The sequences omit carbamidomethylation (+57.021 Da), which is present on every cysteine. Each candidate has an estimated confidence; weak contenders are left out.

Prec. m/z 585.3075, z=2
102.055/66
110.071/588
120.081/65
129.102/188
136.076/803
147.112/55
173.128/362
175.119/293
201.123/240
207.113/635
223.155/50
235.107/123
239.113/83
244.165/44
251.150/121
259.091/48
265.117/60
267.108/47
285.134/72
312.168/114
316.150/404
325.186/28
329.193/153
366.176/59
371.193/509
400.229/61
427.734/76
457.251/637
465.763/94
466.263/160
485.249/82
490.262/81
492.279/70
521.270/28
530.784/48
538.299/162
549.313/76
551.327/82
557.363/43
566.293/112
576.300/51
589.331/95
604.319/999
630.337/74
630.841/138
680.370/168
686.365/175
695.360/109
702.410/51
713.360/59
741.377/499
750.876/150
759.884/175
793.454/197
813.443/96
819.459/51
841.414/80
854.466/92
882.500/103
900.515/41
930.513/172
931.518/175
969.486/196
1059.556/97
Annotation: 604.319: y6, 457.251: y5, 110.071: imm(H), 371.193: y7^2+, 741.377: y7, 316.150: b3, 173.128: a2, 175.119: y1, 201.123: b2, 969.486: y9, 538.299: a5, 329.193: y3, 251.150: LH internal, 312.168: y3-NH3, 566.293: b5, 854.466: y8, 485.249: y9^2+, 841.414: b8, 427.734: y8^2+, 285.134: HF internal, 120.081: imm(F), 400.229: y4, 713.360: b6, 366.176: DLH internal, 576.300: precursor-H2O^2+, 223.155: LH-CO internal
Peptide: SLDLHFGAPGR
Confidence in the match: confident
Lower-ranked matches: none
Modifications: none
Elemental formula: C52H80N16O15
Mass error: +1.3 ppm
Intensity explained: 55%
Cleavages seen: 8 of 10
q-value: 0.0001
Protein: Obscurin-like protein 1 (OBSL1, O75147)
Order taken from the database: S1-L2, P9-G10

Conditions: Sample origin: Homo sapiens. Recorded for this sample: material: right atrium biopsy; clinical group: mitral valve regurgitation; fraction: 8. Proteolysis: trypsin. Spectra were recorded on Q Exactive using HCD fragmentation.